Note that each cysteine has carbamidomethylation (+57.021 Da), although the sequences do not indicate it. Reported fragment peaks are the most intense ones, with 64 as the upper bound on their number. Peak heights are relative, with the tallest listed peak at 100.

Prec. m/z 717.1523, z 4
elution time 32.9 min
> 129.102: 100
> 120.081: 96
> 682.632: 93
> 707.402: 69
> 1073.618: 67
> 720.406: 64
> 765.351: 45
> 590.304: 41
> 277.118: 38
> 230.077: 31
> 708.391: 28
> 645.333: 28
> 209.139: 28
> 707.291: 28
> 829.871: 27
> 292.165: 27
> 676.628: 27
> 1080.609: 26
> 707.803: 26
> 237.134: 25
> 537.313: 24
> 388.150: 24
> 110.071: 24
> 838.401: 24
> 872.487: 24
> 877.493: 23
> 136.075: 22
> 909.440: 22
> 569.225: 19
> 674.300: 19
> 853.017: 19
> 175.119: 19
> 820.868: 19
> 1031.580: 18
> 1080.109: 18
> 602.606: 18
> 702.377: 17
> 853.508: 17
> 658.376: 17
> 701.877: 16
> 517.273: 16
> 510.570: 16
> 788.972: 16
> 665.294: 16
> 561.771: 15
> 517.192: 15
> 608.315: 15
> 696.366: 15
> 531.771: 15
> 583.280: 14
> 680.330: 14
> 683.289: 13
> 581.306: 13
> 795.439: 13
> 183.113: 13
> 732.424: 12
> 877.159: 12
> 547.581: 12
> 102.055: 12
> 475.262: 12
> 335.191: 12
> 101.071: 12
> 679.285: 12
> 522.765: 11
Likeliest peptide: DNIKHVPGGGSVQIVYKPVDLSKVTSK
Probability correct: 90%
Calculated monoisotopic mass: 2864.5760 Da
Precursor error: +1.4 ppm
Intensity explained: 38%
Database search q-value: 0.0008
Protein match: Microtubule-associated protein tau (MAPT, P10636)
Position in protein: 612-638
Organism: Homo sapiens
Assigned peaks:
y3	335.191
y8	877.493
y10	1073.618
y10²⁺	537.313
y13²⁺	732.424
y14²⁺	788.972
y20²⁺	1031.580
y21²⁺	1080.109
y21³⁺	720.406
b2	230.077
b5	608.315
b11²⁺	531.771
b12²⁺	581.306
b13²⁺	645.333
b14²⁺	701.877
y1-H2O	129.102
b5-H2O	590.304
b11-H2O²⁺	522.765
Imm-Q	101.071
Imm-H	110.071
Imm-Y	136.075
b14²⁺ isotope	702.377
y21²⁺ isotope	1080.609

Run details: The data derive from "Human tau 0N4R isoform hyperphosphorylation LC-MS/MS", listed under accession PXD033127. The sample was prepared from Homo sapiens. Conditions of this sample: material: recombinant tau 0N4R protein; genotype: wild type tau; treatment: PKA then SAPK4 phosphorylation. The protease here was trypsin. Instrument used: Q Exactive.